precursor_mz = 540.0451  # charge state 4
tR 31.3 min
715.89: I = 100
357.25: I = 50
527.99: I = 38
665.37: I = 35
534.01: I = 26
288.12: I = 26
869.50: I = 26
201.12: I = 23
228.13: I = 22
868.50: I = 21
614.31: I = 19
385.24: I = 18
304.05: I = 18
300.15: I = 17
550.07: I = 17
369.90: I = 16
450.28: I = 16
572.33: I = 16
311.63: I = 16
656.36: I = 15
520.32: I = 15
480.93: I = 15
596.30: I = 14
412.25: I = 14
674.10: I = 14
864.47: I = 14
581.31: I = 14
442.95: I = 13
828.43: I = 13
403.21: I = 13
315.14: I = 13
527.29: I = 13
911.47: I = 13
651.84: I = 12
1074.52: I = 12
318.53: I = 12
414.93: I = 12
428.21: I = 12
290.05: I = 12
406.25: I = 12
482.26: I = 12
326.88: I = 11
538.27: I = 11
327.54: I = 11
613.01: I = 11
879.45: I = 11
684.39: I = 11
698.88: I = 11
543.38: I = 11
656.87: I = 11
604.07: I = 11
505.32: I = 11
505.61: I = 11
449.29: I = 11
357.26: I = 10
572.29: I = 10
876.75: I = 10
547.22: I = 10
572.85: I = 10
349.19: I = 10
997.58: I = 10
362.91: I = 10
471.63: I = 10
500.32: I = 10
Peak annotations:
201.12: a2+
300.15: b3+
357.25: y3+
520.32: y4+
527.29: b5+
572.33: y9++
596.30: b6-H2O+
614.31: b6+
656.36: y11-H2O++
665.37: y11++
715.89: y12++
864.47: y15-NH3++
868.50: y7+
ID: VEALNSLTGEFKGKYYPLK [99%]
PTMs: none
Formula: C101H157N23O29
Theoretical neutral mass: 2156.1518 Da
Intensity explained: 33%
Cleavages seen: 9 of 18
From protein: Creatine kinase M-type (Ckm, P07310)
Residues: 159-177
Observed mass: 2156.151 Da
Stretches of unproven order: V1-A3, L4-N5, G9-E10, F11-K12, G13-Y15, P17-K19

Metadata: Organism(s): Mus musculus. The sample: material: muscle; extract: endogenous peptide extract. The peptides under study were measured in the absence of a protease digestion step. MS used: timsTOF HT.